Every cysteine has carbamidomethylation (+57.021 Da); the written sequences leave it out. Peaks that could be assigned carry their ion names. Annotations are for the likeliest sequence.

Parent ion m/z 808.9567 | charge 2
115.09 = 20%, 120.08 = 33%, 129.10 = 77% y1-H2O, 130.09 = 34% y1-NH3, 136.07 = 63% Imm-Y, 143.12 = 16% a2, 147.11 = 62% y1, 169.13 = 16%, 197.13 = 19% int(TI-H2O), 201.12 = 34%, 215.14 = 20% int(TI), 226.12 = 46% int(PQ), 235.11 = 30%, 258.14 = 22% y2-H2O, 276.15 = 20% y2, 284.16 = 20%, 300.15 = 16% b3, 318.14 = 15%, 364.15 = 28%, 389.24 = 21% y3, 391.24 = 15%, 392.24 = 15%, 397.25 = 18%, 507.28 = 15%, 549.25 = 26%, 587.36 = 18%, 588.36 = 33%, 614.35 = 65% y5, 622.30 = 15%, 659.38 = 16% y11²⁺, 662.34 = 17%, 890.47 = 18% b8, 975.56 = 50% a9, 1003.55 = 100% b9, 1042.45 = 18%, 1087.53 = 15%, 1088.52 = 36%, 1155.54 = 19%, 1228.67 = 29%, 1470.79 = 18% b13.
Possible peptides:
1. VAELRYGTIPQLEK 90%
Modifications: none | Elemental formula: C73H121N19O22 | Monoisotopic mass: 1615.8934 Da | Precursor error: +3.4 ppm | Intensity explained: 58% | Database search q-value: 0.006 | Observed mass: 1615.899 Da

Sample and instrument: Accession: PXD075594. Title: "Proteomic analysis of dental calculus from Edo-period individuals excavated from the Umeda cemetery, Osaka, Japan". Proteins were digested with trypsin. Instrument: Q Exactive Plus, HCD.